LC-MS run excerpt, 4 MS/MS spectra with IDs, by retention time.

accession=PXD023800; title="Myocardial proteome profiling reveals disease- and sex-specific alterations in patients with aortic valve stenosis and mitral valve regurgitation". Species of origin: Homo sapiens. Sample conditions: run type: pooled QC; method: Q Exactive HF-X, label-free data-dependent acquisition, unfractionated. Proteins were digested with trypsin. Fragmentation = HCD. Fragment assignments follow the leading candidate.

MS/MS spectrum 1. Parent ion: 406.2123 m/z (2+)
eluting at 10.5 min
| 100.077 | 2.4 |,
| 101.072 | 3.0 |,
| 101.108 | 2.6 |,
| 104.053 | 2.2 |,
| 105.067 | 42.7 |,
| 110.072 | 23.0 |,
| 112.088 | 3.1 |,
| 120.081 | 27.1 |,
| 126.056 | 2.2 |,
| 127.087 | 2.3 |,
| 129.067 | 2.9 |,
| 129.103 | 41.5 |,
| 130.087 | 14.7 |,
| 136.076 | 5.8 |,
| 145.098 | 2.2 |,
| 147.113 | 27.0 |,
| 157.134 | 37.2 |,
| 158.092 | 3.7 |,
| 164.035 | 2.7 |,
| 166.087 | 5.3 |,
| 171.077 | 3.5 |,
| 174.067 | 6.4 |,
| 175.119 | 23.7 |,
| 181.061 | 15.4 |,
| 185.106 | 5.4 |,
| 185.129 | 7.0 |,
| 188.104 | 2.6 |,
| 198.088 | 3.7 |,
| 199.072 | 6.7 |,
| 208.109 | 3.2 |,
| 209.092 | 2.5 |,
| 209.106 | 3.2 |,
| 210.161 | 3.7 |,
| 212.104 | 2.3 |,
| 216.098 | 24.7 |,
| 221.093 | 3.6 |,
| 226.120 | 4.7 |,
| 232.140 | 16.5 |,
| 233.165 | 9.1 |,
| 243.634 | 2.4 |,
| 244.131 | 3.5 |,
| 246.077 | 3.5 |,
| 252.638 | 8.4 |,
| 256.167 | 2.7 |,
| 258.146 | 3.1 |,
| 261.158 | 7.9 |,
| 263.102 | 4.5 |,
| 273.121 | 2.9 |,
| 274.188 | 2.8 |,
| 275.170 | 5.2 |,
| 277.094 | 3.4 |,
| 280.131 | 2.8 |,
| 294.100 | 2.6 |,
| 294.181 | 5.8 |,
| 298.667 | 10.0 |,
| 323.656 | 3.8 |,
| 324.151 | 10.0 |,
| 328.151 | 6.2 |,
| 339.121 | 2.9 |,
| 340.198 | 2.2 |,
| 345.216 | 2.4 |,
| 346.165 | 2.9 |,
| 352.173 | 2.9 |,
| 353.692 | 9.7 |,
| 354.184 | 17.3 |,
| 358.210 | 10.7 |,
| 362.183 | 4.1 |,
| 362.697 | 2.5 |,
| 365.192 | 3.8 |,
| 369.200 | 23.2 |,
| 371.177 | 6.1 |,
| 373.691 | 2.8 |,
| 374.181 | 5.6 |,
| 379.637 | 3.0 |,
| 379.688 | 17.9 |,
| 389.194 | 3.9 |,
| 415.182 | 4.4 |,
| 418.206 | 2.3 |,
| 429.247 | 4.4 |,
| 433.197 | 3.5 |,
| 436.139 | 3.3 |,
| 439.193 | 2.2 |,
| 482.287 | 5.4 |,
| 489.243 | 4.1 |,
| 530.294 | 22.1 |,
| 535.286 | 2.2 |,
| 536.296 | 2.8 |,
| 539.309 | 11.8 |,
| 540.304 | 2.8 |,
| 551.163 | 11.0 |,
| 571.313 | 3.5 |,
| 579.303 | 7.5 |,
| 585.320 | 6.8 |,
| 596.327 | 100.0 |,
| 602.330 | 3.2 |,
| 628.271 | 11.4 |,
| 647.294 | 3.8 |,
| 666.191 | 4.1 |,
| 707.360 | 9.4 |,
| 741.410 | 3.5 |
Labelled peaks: y_1 (175.12), y_2 (232.14), y_3 (369.20), y_4 (482.29), y_5 (539.31), y_6 (596.33), y_6^2 (298.67), y_7^2 (362.70), b_2 (216.10), b_3 (273.12), y_1-NH3 (158.09), y_3-NH3 (352.17), y_6-NH3 (579.30), y_7-NH3 (707.36), y_7-NH3^2 (354.18), b_2-H2O (198.09), b_2-NH3 (199.07), a_2 (188.10), internal-GGIH (365.19), imm Q (101.07), imm H (110.07), imm R-NH3 (112.09)
Possible identities:
#1 SQGGIHGR (near certain)
Theoretical neutral mass: 810.4096 Da | Backbone bonds with an ion: 7 of 7

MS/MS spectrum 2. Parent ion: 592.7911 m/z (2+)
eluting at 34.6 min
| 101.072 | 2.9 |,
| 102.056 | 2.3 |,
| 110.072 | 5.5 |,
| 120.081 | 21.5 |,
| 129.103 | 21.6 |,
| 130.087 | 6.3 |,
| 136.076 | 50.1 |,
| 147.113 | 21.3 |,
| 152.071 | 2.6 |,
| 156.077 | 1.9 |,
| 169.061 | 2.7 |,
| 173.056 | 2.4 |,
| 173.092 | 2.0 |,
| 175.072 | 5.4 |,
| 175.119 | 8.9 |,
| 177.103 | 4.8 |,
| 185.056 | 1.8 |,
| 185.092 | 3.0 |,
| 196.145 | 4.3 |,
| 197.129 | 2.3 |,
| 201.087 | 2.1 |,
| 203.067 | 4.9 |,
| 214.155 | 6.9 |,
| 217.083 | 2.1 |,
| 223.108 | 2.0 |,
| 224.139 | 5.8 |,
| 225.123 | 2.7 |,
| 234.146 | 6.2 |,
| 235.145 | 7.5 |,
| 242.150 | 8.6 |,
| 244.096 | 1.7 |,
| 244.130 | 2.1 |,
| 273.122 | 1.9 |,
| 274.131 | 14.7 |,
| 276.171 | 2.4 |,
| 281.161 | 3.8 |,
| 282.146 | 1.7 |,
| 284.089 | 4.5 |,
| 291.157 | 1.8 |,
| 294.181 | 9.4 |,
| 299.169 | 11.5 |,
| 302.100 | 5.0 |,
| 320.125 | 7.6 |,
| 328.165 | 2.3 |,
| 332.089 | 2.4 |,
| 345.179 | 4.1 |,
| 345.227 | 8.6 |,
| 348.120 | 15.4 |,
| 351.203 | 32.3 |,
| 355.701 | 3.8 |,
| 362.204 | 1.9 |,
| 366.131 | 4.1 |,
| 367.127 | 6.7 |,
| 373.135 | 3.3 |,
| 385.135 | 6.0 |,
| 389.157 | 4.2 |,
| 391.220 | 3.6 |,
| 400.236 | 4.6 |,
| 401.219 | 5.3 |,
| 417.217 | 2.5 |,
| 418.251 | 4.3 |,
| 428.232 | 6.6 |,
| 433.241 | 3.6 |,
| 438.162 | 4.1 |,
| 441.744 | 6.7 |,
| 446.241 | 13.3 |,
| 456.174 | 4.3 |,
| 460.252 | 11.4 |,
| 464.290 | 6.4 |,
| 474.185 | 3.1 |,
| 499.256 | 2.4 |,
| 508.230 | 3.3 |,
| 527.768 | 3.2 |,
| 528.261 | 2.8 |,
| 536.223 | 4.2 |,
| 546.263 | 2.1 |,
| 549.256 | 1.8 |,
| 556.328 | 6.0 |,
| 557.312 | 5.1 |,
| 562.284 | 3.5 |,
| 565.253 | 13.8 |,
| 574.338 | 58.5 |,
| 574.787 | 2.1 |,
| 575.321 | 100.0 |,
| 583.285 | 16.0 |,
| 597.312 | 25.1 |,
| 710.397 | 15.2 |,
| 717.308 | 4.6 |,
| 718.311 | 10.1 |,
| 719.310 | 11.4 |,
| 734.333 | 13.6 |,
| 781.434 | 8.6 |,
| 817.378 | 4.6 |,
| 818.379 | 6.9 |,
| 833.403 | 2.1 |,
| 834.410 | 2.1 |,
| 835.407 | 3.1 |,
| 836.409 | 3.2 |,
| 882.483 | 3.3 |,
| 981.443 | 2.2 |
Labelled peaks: y_1 (175.12), y_3 (345.23), y_4 (460.25), y_5 (597.31), y_6 (710.40), y_6^2 (355.70), y_7 (781.43), y_7^2 (391.22), y_8 (882.48), y_8^2 (441.74), y_9^2 (499.26), y_10^2 (527.77), b_3 (302.10), b_5 (474.19), b_2-H2O (169.06), b_3-H2O (284.09), b_4-H2O (385.14), b_5-H2O (456.17), a_1 (102.06), precursor-H2O^2 (583.29), imm H (110.07)
Possible identities:
#1 EGDTALHDAVR picked at isotope +1 (near certain)
Theoretical neutral mass: 1182.5629 Da | Backbone bonds with an ion: 9 of 10 | Species: Homo sapiens

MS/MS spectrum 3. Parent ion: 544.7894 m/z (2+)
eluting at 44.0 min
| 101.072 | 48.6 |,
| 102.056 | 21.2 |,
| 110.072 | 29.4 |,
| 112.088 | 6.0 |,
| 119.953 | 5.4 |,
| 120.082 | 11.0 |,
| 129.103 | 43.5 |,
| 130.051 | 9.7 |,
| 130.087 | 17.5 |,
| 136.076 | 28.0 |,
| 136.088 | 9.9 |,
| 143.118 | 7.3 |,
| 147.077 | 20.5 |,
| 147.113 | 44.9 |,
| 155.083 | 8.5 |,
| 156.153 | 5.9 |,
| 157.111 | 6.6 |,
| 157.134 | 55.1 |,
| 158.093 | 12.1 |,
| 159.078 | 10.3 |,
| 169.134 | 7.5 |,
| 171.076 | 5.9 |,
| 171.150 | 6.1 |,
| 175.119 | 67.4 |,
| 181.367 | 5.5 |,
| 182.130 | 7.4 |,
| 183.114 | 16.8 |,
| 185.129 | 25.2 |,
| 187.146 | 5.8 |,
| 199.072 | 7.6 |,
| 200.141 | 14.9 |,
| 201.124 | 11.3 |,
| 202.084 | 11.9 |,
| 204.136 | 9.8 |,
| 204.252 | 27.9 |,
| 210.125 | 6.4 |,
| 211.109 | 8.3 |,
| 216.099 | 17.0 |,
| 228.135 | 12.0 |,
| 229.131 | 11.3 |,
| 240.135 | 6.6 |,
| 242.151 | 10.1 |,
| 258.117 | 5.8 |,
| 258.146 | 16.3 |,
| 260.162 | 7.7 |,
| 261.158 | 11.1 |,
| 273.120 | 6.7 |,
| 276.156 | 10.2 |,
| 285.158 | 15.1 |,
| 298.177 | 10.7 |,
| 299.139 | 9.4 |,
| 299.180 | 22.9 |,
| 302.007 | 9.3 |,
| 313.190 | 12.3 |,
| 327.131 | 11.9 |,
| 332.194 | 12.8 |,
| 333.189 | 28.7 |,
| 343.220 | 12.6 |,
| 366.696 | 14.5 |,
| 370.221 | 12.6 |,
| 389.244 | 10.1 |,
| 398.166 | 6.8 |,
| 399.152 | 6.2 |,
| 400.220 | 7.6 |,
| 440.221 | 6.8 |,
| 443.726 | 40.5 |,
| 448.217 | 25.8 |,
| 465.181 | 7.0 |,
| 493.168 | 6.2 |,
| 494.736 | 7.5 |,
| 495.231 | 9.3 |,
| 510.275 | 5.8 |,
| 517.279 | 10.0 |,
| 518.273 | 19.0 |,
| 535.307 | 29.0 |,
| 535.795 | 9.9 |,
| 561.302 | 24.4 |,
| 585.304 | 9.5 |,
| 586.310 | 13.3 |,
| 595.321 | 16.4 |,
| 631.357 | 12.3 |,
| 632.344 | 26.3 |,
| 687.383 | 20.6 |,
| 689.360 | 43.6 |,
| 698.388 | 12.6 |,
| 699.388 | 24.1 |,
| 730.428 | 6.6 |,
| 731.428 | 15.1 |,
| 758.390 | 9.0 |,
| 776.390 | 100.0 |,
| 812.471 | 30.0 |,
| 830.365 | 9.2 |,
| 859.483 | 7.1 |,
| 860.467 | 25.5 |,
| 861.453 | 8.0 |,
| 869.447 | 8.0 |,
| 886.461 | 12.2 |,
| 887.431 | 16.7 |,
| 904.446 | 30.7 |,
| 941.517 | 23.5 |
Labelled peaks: y_1 (175.12), y_3 (333.19), y_4 (448.22), y_5 (561.30), y_6 (632.34), y_7 (689.36), y_8 (776.39), y_9 (904.45), b_2 (185.13), b_3 (313.19), b_4 (400.22), y_1-H2O (157.11), y_1-NH3 (158.09), y_8-H2O (758.39), y_9-NH3 (887.43), y_9-H2O^2 (443.73), b_5-NH3 (440.22), b_6-H2O (510.28), a_2 (157.13), internal-SGA (216.10), internal-GAL (242.15), internal-QSG (273.12), imm Q (101.07), imm R-NH3 (112.09)
Possible identities:
#1 ALQSGALDASR (near certain)
Theoretical neutral mass: 1087.5622 Da | Backbone bonds with an ion: 8 of 10 | Species: Homo sapiens

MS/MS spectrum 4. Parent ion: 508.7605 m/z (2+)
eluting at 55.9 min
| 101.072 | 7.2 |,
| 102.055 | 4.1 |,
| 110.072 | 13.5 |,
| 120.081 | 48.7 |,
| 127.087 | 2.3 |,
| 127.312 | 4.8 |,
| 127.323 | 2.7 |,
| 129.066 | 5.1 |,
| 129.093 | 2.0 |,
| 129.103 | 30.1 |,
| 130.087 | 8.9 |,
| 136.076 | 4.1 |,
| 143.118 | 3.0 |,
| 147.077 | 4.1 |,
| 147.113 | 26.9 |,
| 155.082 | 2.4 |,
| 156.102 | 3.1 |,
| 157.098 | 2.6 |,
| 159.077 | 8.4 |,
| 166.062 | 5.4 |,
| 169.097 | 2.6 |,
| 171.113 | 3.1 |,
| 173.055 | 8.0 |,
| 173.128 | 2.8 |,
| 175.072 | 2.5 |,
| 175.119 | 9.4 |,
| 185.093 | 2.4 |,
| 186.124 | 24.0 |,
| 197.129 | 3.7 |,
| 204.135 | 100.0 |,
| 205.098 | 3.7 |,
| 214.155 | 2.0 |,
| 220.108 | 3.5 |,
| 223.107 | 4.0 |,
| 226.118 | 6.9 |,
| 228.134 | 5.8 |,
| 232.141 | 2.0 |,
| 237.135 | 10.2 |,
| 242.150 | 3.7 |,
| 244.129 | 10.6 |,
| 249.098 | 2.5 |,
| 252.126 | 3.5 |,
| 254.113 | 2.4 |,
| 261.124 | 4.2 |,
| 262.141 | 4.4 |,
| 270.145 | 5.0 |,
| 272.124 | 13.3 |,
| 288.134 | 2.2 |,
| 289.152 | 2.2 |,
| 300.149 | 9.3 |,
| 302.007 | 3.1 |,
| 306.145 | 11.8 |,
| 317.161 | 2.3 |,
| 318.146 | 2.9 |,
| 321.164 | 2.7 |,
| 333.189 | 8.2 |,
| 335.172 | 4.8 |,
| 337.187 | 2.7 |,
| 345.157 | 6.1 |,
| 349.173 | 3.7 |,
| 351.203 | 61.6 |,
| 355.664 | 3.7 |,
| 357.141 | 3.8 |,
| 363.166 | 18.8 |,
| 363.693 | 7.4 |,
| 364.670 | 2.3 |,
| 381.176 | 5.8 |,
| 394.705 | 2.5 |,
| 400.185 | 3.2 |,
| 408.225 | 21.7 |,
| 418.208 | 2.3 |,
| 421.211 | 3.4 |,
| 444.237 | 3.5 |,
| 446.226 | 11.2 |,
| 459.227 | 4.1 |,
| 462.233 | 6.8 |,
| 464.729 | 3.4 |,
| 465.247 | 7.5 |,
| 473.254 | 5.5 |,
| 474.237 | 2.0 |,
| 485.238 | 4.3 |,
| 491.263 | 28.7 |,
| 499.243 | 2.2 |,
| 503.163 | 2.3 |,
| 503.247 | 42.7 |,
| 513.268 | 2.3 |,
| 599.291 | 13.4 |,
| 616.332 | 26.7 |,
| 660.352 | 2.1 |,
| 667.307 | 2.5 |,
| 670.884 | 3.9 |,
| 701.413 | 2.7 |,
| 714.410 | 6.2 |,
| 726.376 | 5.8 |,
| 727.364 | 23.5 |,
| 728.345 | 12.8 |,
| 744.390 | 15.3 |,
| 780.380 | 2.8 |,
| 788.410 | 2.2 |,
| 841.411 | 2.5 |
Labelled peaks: y_1 (147.11), y_2 (262.14), y_3 (349.17), y_4 (446.23), y_5 (503.25), y_5^2 (252.13), y_6 (616.33), y_7 (744.39), b_2 (173.06), b_3 (272.12), b_4 (400.19), b_5 (513.27), y_1-H2O (129.10), y_1-NH3 (130.09), y_5-H2O (485.24), y_7-H2O (726.38), y_7-NH3 (727.36), y_7-H2O^2 (363.69), b_3-H2O (254.11), a_3 (244.13), internal-GPSD (357.14), imm Q (101.07)
Possible identities:
#1 DGVQLGPSDK picked at isotope +1 (near certain)
Theoretical neutral mass: 1014.4982 Da | Backbone bonds with an ion: 8 of 9 | Species: Homo sapiens